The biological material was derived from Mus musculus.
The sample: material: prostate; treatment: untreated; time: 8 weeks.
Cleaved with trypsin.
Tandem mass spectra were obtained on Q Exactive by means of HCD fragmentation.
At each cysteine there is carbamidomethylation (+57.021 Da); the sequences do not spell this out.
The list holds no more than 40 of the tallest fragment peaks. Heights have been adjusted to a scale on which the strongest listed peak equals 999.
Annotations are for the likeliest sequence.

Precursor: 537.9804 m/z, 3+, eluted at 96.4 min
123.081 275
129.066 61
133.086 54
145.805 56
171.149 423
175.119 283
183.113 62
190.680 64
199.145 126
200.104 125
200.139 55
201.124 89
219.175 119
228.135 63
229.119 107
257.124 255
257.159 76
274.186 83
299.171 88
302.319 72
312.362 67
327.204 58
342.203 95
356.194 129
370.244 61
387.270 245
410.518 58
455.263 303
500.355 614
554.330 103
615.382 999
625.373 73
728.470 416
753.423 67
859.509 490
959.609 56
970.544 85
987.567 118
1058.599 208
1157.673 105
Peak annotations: y1 at 175.119 | y2 at 274.186 | y3 at 387.270 | y4 at 500.355 | y5 at 615.382 | y6 at 728.470 | y7 at 859.509 | y8 at 987.567 | y9 at 1058.599 | y10 at 1157.673 | b2 at 199.145 | b4 at 327.204 | b5 at 455.263 | b6 at 554.330 | b7 at 625.373 | b8 at 753.423 | y2-NH3 at 257.159 | y3-NH3 at 370.244 | y8-NH3 at 970.544 | a2 at 171.149 | internal-GA at 129.066 | internal-AQ at 200.104 | internal-QV-CO at 200.139 | internal-ID-CO at 201.124 | internal-QV at 228.135 | internal-ID at 229.119 | internal-GAQ at 257.124 | internal-AQV at 299.171 | internal-IDI at 342.203 | internal-VGAQ at 356.194
Peptide: VVGAQVAQMIDILVR - 0.99
PTMs: none; Calculated monoisotopic mass: 1610.9178 Da; Intensity explained: 87%; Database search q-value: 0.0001; Source protein: Inactive pancreatic lipase-related protein 1 (Pnliprp1, Q5BKQ4); Stretches of unproven order: G3-A4